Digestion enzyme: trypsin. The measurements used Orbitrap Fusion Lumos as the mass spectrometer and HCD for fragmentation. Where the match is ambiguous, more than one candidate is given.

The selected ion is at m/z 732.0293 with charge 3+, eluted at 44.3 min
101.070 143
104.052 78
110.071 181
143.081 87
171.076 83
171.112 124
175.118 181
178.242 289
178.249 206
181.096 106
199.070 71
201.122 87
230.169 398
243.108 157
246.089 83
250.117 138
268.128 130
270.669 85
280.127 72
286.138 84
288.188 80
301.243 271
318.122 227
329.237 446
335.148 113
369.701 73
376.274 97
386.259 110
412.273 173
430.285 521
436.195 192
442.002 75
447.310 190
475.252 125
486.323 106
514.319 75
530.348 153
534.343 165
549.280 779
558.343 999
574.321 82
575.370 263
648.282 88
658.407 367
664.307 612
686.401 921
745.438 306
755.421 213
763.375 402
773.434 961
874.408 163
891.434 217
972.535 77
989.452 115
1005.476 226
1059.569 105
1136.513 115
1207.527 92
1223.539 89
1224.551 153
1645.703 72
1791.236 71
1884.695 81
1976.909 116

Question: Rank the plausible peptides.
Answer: [TMT6plex]-VTQQSPTSMNQVN[Deamidated]LTC[Carbamidomethyl]R
Match confidence: 99%

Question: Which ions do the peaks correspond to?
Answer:
| m/z | ion |
|---|---|
| 101.07 | imm Q |
| 104.05 | imm M |
| 175.12 | y1 |
| 230.17 | cleaved tag |
| 243.11 | internal-NQ |
| 246.09 | internal-MN |
| 268.13 | internal-SPT-H2O |
| 286.14 | internal-SPT |
| 301.24 | a1 |
| 318.12 | y2-NH3 |
| 329.24 | b1 |
| 335.15 | y2 |
| 412.27 | b2-H2O |
| 430.29 | b2 |
| 436.20 | y3 |
| 530.35 | a3 |
| 549.28 | y4 |
| 558.34 | b3 |
| 658.41 | a4 |
| 664.31 | y5 |
| 686.40 | b4 |
| 745.44 | a5 |
| 755.42 | b5-H2O |
| 763.38 | y6 |
| 773.43 | b5 |
| 874.41 | y7-NH3 |
| 891.43 | y7 |
| 1005.48 | y8 |
| 1136.51 | y9 |
| 1223.54 | y10 |

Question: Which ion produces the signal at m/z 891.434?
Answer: The peak at m/z 891.434 is y7: the last 7 residues (QVNLTCR), charge 1+.

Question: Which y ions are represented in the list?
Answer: y1, y2, y3, y4, y5, y6, y7, y8, y9 and y10.